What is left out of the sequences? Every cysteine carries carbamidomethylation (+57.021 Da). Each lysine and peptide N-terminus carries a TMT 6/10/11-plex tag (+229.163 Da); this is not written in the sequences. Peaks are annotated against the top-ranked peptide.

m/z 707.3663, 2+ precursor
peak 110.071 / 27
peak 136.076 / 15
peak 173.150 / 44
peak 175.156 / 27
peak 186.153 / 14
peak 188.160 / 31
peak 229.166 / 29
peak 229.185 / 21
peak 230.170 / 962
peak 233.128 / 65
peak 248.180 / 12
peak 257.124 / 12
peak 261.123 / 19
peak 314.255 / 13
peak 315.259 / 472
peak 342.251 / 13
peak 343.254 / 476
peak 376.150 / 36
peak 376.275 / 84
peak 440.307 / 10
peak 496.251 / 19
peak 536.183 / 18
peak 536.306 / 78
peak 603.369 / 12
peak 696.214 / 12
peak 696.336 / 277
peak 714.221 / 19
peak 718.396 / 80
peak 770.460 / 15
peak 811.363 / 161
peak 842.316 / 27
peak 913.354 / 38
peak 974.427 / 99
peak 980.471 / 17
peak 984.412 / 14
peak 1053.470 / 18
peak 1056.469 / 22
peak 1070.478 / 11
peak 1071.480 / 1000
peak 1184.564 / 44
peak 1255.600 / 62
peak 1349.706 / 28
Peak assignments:
m/z 376.275: y1 +K
m/z 536.306: y2 +C
m/z 696.336: y3 +C
m/z 811.363: y4 +D
m/z 974.427: y5 +Y
m/z 1071.480: y6 +P
m/z 343.254: b1 +I
m/z 440.307: b2 +P
m/z 603.369: b3 +Y
m/z 718.396: b4 +D
m/z 1053.470: y6-H2O
m/z 315.259: a1
m/z 233.128: PY-CO internal
m/z 261.123: PY internal
m/z 376.150: PYD internal
m/z 536.183: PYDC internal
m/z 696.214: PYDCC internal
m/z 136.076: immonium Y
m/z 230.170: cleaved tag
Sequence: IPYDCCK
Match probability: 99%
Not ruled out: none in contention
Calculated monoisotopic mass: 1412.7198 Da
Precursor error: -1.2 ppm
Explained intensity: 87%
Cleavages seen: 6 of 6
Protein: Formate acetyltransferase (pflB, Q99WZ7)
Species: Staphylococcus aureus
Residues the ladder does not order: none

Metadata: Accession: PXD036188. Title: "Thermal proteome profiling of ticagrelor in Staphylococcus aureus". The sample was taken from Staphylococcus aureus. Digestion enzyme: trypsin. Mass spectrometer used: Q Exactive.